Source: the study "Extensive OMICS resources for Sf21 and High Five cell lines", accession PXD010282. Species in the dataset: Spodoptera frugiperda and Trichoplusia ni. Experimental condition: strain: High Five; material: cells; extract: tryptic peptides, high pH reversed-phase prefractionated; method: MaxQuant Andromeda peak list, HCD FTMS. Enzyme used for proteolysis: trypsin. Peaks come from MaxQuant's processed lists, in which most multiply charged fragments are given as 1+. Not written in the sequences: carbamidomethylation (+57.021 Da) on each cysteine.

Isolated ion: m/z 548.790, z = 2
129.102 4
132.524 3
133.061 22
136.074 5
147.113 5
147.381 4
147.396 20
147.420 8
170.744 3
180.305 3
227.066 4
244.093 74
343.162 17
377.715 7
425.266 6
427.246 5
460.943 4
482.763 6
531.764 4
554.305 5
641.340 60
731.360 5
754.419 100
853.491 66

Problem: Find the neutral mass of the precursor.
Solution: Multiplying (m/z − 1.00728) by 2 gives a neutral mass of 1095.565 Da.

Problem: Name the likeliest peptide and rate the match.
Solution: DQVLSEHIR
Certainty: high
Other possibilities: n/a

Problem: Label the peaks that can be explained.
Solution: 227.066: b2-NH3, 244.093: b2, 343.162: b3, 377.715: y6++, 425.266: y3, 427.246: y7++, 482.763: y8-NH3++, 554.305: y4, 641.340: y5, 754.419: y6, 853.491: y7

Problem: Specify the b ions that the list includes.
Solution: b2 and b3.

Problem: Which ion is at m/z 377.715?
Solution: The peak at m/z 377.715 is the ion y6++, which here means the last 6 residues (LSEHIR), charge 2+.

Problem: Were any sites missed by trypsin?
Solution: None present.